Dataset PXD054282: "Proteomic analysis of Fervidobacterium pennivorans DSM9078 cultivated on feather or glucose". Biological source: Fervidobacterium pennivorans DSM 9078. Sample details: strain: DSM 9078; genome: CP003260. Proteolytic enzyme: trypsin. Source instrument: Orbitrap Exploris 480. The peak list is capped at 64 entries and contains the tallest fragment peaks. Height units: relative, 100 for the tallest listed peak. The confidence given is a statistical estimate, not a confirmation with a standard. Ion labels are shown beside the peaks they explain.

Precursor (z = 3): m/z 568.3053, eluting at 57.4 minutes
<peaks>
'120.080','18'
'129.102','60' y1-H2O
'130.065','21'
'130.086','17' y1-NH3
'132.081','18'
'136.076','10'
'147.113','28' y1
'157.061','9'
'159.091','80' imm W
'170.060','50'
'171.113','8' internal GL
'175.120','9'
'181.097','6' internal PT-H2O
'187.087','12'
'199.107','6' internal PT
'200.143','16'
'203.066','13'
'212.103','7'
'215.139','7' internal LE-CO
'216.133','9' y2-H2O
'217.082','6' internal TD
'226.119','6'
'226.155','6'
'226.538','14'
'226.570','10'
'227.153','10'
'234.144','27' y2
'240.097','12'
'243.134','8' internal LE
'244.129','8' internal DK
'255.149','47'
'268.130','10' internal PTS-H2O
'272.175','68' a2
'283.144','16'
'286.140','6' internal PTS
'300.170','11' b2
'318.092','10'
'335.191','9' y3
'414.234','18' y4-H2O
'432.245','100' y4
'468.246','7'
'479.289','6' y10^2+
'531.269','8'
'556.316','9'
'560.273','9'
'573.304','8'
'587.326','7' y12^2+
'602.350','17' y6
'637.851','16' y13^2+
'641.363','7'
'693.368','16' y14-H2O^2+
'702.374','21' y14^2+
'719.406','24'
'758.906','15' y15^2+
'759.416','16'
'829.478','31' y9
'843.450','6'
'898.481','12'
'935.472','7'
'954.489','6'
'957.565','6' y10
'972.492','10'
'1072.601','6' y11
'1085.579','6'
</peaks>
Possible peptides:
#1 WLETTDKGGLGIPTSK | 0.99
Modified residues: none
Chemical formula: C76H123N19O25
Theoretical neutral mass: 1701.8938 Da
Error: +0.2 ppm
Cleavages seen: 12 of 15
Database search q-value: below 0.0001
Protein match: ABC-type dipeptide transport system, periplasmic component (Ferpe_0409, H9UAK6)
Species: Fervidobacterium pennivorans
Order not shown by the fragments: G8-L10, G11-I12